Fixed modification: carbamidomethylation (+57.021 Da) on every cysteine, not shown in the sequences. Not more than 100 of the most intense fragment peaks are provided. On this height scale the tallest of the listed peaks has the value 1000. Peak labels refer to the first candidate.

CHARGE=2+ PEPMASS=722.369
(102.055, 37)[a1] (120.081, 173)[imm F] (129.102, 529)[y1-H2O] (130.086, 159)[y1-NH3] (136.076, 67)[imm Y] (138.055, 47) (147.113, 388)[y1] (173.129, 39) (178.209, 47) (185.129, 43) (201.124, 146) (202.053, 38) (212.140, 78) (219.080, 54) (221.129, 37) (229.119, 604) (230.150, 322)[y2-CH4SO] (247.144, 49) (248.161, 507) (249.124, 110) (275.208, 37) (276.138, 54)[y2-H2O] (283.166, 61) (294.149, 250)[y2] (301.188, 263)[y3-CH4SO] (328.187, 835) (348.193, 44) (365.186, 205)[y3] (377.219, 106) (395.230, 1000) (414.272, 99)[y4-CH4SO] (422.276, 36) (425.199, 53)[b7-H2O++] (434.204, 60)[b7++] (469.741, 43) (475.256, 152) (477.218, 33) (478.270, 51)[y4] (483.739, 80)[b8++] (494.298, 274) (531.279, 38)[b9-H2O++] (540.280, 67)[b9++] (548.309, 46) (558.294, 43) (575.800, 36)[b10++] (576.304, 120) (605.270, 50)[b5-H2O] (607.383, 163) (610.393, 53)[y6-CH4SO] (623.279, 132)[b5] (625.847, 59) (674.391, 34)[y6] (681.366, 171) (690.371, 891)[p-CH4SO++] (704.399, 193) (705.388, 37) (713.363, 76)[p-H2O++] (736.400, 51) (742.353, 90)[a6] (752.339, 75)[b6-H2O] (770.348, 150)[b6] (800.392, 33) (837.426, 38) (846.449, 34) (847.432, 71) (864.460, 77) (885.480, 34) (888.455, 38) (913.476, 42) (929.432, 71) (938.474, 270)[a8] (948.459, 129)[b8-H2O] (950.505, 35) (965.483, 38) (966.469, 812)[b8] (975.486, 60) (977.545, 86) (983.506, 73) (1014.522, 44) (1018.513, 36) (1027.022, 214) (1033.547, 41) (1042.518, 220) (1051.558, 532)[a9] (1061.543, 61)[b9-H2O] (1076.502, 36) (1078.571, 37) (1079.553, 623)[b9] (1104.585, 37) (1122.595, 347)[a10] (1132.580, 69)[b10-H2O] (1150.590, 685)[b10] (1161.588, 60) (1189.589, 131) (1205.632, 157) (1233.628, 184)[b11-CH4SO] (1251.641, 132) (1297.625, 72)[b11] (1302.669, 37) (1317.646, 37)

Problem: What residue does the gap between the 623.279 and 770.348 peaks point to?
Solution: The residue matching the gap of 147.069 is phenylalanine (F), residue mass 147.068.

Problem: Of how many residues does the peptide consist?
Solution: 12 residues.

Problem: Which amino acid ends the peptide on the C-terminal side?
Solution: K = lysine.

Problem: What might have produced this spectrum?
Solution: ESSYRFPVIAM(ox)K, 99%

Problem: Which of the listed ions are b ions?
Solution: b5, b6, b7, b8, b9, b10 and b11.